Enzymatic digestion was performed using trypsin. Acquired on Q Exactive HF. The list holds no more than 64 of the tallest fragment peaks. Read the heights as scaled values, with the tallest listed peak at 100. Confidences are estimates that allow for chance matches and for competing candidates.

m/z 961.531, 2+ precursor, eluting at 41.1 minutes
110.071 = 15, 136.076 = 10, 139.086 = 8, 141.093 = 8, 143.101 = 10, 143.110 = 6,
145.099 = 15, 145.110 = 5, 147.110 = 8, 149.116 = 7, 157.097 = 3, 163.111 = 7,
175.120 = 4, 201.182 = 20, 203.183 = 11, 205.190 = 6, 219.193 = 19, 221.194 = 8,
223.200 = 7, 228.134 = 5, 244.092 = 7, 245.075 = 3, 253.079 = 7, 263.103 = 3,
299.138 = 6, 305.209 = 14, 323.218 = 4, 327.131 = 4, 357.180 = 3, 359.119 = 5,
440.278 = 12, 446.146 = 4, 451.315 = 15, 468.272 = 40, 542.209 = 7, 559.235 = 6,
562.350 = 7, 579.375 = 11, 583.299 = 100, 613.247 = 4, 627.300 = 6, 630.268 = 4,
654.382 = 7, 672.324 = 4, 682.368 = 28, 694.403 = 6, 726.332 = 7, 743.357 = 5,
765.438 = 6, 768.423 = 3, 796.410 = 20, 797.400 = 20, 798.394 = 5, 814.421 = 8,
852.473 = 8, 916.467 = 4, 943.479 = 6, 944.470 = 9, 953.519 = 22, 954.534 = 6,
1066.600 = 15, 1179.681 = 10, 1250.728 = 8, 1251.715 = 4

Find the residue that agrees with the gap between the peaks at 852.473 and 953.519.
The observed gap, 101.046, agrees with the residue mass of threonine (T), 101.048.

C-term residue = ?
Residue: lysine (K).

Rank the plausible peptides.
LSDENLALITSADQK(+304.21)
Confidence: 0.90
Alternative assignments: n/a

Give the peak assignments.
451.315 y1
579.375 y2
694.403 y3
765.438 y4
852.473 y5
953.519 y6
1066.600 y7
1179.681 y8
1250.728 y9
559.235 b5
672.324 b6
743.357 b7
562.350 y2-NH3
542.209 b5-NH3
726.332 b7-NH3
359.119 int DEN